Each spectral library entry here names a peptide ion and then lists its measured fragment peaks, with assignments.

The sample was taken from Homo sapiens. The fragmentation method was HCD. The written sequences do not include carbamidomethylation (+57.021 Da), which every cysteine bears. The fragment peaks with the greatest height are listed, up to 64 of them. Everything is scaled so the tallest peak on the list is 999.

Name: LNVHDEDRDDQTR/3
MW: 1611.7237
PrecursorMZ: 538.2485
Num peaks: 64
127.086 90
129.102 393
130.086 66
140.070 75
141.102 86
147.113 159
155.081 65
171.076 82
175.119 188 y1
183.113 128
185.092 85
186.123 129
198.087 81
200.139 77 a2
203.102 83
210.024 59
211.107 110 b2-NH3
216.098 74
228.134 526 b2
237.134 67 int. VH
358.208 221
395.694 137 y6++
404.224 169 y3
429.516 351 y10+++
440.176 69
453.209 132 y7++
461.547 67
461.882 101
462.540 164 y11+++
464.734 106
465.866 116
474.249 68
486.303 63
494.879 66
500.554 193 y12+++
507.292 71
511.257 63
511.755 76
517.729 206 y8++
519.252 75 y4
519.769 70
520.265 202
528.776 511
529.272 710
532.570 106 parent-NH3+++
532.913 80
575.241 341 y9++
600.349 61
607.773 97
634.283 66 y5
635.265 88 y10-NH3++
640.314 88
643.293 68
643.771 999 y10++
691.815 74
693.306 637 y11++
698.297 64
699.334 72
701.395 109
741.815 68 y12-NH3++
750.323 370 y12++
755.811 352
859.461 112
946.491 74
Posterior probability: 0.99

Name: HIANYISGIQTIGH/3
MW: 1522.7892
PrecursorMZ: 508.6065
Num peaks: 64
110.072 284 immonium H
120.081 50
129.103 52
136.076 350 immonium Y
143.118 79 int. GI-CO
147.113 39
156.077 265 y1
159.092 45
171.113 35 int. GI
175.120 31
178.134 47
195.089 62 y2-H2O
199.181 58
201.123 37 int. IS
212.103 85 int. QT-H2O
213.099 397 y2
223.156 233 a2
230.114 29 int. QT
242.151 33 int. IQ
251.151 256 b2
258.146 32 int. ISG
269.143 50 y5-H2O++
299.172 48 int. IAN
304.177 66 b3-H2O
322.188 56 b3
325.189 37
326.183 159 y3
349.152 38 int. ANY
364.941 30
369.193 36
382.210 67
391.205 52 b7-H2O++
395.712 40
400.215 90
409.218 30 y4-H2O
427.231 195 y4
436.231 460 b4
448.943 57
452.255 36
469.242 75
486.210 48
487.258 39
520.253 50
537.281 108 y5-H2O
538.264 236 y5-NH3
555.287 132 y5
556.298 46
561.304 30
571.301 285 a5
582.269 47 b5-NH3
588.275 69
599.295 999 b5
660.364 32
668.378 39 y6
692.416 48
712.379 89 b6
725.399 85 y7
789.413 55
794.415 47 y8-H2O
812.428 316 y8
838.425 30 b8-H2O
839.419 43
856.433 111 b8
903.509 38
Posterior probability: 0.99

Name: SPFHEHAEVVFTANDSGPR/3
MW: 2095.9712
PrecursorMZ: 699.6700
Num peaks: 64
101.073 125
102.057 197 immonium E
104.055 65
110.073 283 immonium H
115.088 66
120.083 973 immonium F
129.104 581
130.088 184
136.078 441
143.120 130
147.115 331
157.099 165 a2
159.094 78
173.131 65
175.121 163 y1
185.095 189 b2
201.090 71 int. AE
201.126 81
219.152 64
221.132 113 int. FT-CO
226.122 77
231.116 93 int. FT-H2O
237.126 97
244.169 259
249.127 86 int. FT
249.163 99
255.148 207 y2-NH3
272.176 69 y2
312.171 102 y3-NH3
368.168 68 b6++
403.688 145 b7++
416.231 780 y4
454.212 112
468.210 999 b8++
474.227 69
503.748 208
517.745 863 b9++
531.260 90 y5
553.282 121
567.280 228 b10++
610.303 416
611.251 78
645.303 306 y6
656.270 72
681.303 66
682.284 91
683.347 78
716.342 424 y7
723.389 69
735.332 62 b6
765.384 94
780.411 372
806.366 70 b7
809.463 87
817.391 646 y8
820.907 66
909.455 147
935.414 268 b8
947.444 82
964.462 743 y9
980.495 93
1034.483 255 b9
1063.535 199 y10
1133.554 187 b10
Posterior probability: 0.99